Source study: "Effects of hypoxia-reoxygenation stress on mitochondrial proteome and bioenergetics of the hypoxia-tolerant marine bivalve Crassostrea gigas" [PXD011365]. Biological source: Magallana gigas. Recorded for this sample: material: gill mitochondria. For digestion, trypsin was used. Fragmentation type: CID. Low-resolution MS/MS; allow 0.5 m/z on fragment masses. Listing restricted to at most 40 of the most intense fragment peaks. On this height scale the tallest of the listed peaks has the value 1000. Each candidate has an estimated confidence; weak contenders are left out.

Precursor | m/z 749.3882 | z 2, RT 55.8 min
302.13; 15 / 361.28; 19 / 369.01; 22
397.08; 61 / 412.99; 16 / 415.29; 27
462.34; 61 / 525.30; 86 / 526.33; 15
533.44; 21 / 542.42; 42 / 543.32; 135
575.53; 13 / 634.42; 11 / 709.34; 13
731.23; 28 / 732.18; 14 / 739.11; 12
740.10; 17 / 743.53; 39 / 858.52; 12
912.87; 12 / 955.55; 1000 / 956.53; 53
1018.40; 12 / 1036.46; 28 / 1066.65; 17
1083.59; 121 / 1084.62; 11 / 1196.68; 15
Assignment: ETALQPDPALTWR (prob. 99%)
PTMs: none
Chemical formula: C67H104N18O21
Calculated monoisotopic mass: 1496.7623 Da
Error: -0.3 ppm
Matched intensity: 84%
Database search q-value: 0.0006
Organism: Magallana gigas
Observed mass: 1496.762 Da
Order taken from the database: E1-L4, P6-D7, P8-L10, W12-R13
Matched peaks: 955.55: y8; 543.32: b5; 1083.59: y9; 525.30: b5-H2O; 462.34: y3; 956.53: y8 isotope; 542.42: y9²⁺; 743.53: y6; 1036.46: b10; 415.29: b4; 533.44: y9-H2O²⁺; 361.28: y2; 1084.62: y9 isotope